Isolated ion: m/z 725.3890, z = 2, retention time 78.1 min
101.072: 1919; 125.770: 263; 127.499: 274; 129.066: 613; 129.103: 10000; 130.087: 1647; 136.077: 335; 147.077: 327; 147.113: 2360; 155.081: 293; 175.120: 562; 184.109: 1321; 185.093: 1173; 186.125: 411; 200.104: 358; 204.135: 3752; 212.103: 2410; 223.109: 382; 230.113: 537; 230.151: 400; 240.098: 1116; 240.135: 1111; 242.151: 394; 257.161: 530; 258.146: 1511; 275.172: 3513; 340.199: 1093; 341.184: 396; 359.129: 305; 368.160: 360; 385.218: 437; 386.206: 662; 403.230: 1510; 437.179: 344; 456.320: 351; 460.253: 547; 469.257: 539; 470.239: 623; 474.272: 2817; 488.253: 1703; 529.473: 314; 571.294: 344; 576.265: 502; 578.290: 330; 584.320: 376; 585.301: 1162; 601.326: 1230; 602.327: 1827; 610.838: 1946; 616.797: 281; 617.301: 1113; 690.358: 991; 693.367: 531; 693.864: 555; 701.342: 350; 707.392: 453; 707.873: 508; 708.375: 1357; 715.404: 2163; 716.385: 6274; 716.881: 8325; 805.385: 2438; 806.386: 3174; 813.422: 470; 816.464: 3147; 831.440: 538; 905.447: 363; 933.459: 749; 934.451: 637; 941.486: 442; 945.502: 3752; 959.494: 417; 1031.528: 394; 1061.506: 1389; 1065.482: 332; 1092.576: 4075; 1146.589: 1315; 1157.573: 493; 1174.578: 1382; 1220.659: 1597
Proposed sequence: QTKFETLQAQAGK
Certainty: 0.99
Elemental formula: C63H104N18O21 | Theoretical neutral mass: 1448.7623 Da | Precursor mass error: +0.8 ppm | Cleavages seen: 11 of 12 | Order not fixed by the main ion series: Q1-T2
Identified fragments:
a1	101.07
internal AG	129.07
y1-H2O	129.10
y1-NH3	130.09
y1	147.11
y2-H2O	186.13
internal QA	200.10
y2	204.14
b2-H2O	212.10
b2	230.11
internal TK	230.15
internal LQ	242.15
y3-H2O	257.16
y3-NH3	258.15
y3	275.17
b3-H2O	340.20
b3-NH3	341.18
y4-H2O	385.22
y4-NH3	386.21
y4	403.23
y5	474.27
b4-NH3	488.25
y6-NH3	585.30
y6	602.33
y11²⁺	610.84
b5-NH3	617.30
y7	715.40
p-H2O²⁺	716.39
p-NH3²⁺	716.88
y8	816.46
y9	945.50
b8-NH3	959.49
y10	1092.58
y11	1220.66

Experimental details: The sample material stems from Homo sapiens. Conditions of this sample: material: cell line; strain: PEO1. Fragmentation | HCD.